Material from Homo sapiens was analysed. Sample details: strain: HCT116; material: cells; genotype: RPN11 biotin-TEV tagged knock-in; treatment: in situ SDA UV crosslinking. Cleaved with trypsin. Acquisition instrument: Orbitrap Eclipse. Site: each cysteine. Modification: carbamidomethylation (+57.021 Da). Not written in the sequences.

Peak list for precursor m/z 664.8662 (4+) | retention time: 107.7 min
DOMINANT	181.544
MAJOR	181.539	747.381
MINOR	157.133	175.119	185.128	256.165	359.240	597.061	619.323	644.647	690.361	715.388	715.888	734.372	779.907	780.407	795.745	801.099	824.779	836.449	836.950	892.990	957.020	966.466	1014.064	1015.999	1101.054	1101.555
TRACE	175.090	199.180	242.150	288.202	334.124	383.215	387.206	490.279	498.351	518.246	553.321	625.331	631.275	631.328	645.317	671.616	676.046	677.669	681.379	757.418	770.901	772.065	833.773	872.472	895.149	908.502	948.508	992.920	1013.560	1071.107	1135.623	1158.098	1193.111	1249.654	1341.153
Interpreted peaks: y1 = 175.12, y3 = 383.22, y5 = 553.32, y6 = 681.38, y8 = 908.50, y13(2+) = 715.39, y14(2+) = 779.91, y15(2+) = 836.45, y16(2+) = 892.99, y17(2+) = 957.02, y18(2+) = 1013.56, y18(3+) = 676.05, y20(2+) = 1135.62, y20(3+) = 757.42, y21(3+) = 801.10, y22(3+) = 824.78, b2 = 185.13, b3 = 256.17, b4 = 387.21, b5 = 518.25, b6 = 631.33, b8 = 872.47, y14-H2O(2+) = 770.90, y17-NH3(2+) = 948.51, a2 = 157.13, internal GIA = 242.15, internal AMM = 334.12, y13(2+)+i = 715.89, y14(2+)+i = 780.41, y15(2+)+i = 836.95, y18(2+)+i = 1014.06
Likeliest peptide: LAAMMLLQLLEGVDHLVQQGIAHR - 0.99
Mods: none; Formula: C117H198N34O32S2; Share of listed intensity explained: 37%; Bonds covered: 15 of 23; From protein: Serine/threonine-protein kinase PINK1, mitochondrial (PINK1, Q9BXM7); Order taken from the database: L1-A2, G12-L16, V17-Q18, G20-I21, A22-H23